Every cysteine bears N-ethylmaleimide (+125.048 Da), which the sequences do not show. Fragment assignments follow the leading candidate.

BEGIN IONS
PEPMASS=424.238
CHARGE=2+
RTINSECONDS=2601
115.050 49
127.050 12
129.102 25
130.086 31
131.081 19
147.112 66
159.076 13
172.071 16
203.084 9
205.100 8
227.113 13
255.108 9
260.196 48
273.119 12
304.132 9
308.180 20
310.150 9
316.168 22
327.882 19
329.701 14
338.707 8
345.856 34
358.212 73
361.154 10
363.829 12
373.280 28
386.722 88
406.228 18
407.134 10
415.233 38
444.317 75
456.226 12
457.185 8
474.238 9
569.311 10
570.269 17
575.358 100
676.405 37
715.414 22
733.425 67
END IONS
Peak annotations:
m/z 147.112: y1
m/z 260.196: y2
m/z 373.280: y3
m/z 444.317: y4
m/z 575.358: y5
m/z 676.405: y6
m/z 338.707: y6(2+)
m/z 733.425: y7
m/z 115.050: b2
m/z 172.071: b3
m/z 273.119: b4
m/z 129.102: y1-H2O
m/z 130.086: y1-NH3
m/z 329.701: y6-H2O(2+)
m/z 715.414: y7-H2O
m/z 358.212: y7-H2O(2+)
m/z 386.722: y8-H2O(2+)
m/z 255.108: b4-H2O
m/z 457.185: b6-H2O
m/z 570.269: b7-H2O
m/z 415.233: precursor-H2O(2+)
m/z 131.081: GT-CO internal
m/z 159.076: GT internal
m/z 203.084: MA internal
m/z 304.132: TMA internal
m/z 316.168: MAL internal
m/z 361.154: GTMA internal
Potential peptides:
1) GGGTMALLK (confident)
Molecular formula: C36H66N10O11S | Theoretical neutral mass: 846.4633 Da | Share of listed intensity explained: 83% | Backbone bonds with an ion: 7 of 8 | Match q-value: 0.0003 | Observed mass: 846.461 Da

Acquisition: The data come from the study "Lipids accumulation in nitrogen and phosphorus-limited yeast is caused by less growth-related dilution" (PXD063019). The study's record names Yarrowia lipolytica and Rhodotorula toruloides. Sample details: strain: IFO0880; material: cells; method: label-free data-dependent acquisition, Orbitrap Fusion Lumos. Enzyme used for proteolysis: trypsin. The experiment used HCD for fragmentation.